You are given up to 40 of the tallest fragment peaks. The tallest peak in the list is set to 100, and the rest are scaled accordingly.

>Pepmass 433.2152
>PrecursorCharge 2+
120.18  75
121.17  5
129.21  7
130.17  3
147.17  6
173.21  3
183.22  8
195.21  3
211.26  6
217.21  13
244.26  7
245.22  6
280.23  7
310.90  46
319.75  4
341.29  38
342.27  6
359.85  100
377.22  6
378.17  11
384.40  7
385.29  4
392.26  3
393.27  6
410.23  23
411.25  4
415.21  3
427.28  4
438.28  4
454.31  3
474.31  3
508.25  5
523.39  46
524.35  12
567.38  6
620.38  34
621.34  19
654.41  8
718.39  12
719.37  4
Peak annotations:
147.17: y1 +K
244.26: y2 +P
341.29: y3 +P
378.17: b3 +S[+79.9663]IP
129.21: y1-H2O
567.38: y5-H2O
183.22: b2-H3PO4
280.23: b3-H3PO4
427.28: b4-H3PO4
120.18: imm F
Call: S[+79.9663]IPFPPK, probability 0.99
Modifications: phosphorylation on S1
Molecular formula: C39H61N8O12P
Monoisotopic mass: 864.4147 Da
Order not fixed by the main ion series: S1-P3

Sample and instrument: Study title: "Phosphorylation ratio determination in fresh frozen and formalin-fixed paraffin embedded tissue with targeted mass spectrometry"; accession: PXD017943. The sample was taken from Homo sapiens. The sample: material: fresh frozen brain tissue; clinical group: normal brain. Instrument = Orbitrap Fusion Lumos. Fragment masses are of low resolution, good to about 0.5 m/z.